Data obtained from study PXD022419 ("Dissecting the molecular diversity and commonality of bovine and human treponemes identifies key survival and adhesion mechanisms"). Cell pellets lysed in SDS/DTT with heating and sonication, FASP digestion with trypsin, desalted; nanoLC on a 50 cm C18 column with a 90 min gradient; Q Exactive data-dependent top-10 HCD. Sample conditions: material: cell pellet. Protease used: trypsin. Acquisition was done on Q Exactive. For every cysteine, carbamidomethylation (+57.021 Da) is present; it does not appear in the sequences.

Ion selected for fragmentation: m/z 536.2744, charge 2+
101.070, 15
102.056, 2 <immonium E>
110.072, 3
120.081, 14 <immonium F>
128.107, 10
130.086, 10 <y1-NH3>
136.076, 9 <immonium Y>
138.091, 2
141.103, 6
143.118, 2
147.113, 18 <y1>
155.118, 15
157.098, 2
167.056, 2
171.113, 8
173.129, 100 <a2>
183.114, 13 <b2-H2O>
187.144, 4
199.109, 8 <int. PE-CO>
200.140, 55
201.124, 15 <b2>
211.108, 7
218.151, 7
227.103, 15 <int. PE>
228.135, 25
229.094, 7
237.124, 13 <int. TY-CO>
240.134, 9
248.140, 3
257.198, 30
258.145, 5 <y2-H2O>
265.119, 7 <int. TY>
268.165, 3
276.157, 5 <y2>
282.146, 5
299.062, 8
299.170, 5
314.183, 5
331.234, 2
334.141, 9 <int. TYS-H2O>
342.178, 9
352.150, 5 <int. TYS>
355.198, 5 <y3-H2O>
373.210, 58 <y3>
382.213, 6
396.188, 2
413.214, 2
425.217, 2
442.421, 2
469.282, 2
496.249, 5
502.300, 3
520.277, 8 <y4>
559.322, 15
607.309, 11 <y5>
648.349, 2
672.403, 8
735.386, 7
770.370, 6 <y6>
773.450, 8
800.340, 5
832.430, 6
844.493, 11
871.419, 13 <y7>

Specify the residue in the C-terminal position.
K = lysine.

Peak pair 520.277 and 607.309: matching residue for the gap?
The distance between the peaks is 87.032, which fits the residue mass of serine (S), 87.032.

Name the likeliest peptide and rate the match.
{"TVTYSFPEK": 0.99}
Looks chimeric with: NLATIGGNIAK (2+, m/z 536.31): y2 218.151, b2 228.135, b3 299.170, y3 331.234, y5 502.300, y6 559.322, y7 672.403, y8 773.450, y9 844.493